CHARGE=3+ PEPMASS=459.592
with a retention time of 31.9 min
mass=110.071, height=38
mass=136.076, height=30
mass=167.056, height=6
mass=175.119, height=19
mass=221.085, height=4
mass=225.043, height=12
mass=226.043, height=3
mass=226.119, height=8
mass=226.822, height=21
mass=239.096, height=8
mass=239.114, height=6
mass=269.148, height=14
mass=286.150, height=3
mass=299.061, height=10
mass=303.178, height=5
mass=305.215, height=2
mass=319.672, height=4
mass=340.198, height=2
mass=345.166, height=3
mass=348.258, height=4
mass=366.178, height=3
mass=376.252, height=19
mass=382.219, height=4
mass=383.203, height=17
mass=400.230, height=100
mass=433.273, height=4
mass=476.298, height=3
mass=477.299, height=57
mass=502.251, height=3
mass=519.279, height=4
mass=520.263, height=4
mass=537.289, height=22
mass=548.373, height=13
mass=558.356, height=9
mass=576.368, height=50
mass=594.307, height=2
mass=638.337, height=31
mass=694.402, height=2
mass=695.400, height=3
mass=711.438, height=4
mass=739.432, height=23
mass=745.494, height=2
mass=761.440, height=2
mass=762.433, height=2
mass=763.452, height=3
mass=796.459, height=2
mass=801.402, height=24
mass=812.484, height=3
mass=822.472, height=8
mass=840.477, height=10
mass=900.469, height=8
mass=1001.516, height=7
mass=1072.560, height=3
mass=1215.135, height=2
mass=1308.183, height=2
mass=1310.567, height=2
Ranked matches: {"[TMTpro]-ATVYTHPQR": 0.99}
Modifications: a TMTpro tag on the N-terminus; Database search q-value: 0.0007; Precursor neutral mass: 1375.754 Da; Order not shown by the fragments: none
Fragment ions: 400.230 y3, 477.299 b2, 576.368 b3, 110.071 imm H, 638.337 y5, 136.076 imm Y, 801.402 y6, 739.432 b4, 537.289 y4, 376.252 b1, 175.119 y1, 383.203 y3-NH3, 269.148 y4^2+, 548.373 a3, 840.477 b5, 558.356 b3-H2O, 226.119 int. PQ, 822.472 b5-H2O, 900.469 y7, 1001.516 y8, 239.114 int. TH, 303.178 y2, 711.438 a4, 519.279 y4-H2O, 520.263 y4-NH3, 382.219 y3-H2O, 319.672 y5^2+, 348.258 a1, 286.150 y2-NH3, 812.484 a5, 305.215 whole tag

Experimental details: enzyme=trypsin. MS/MS acquired on Orbitrap Fusion Lumos.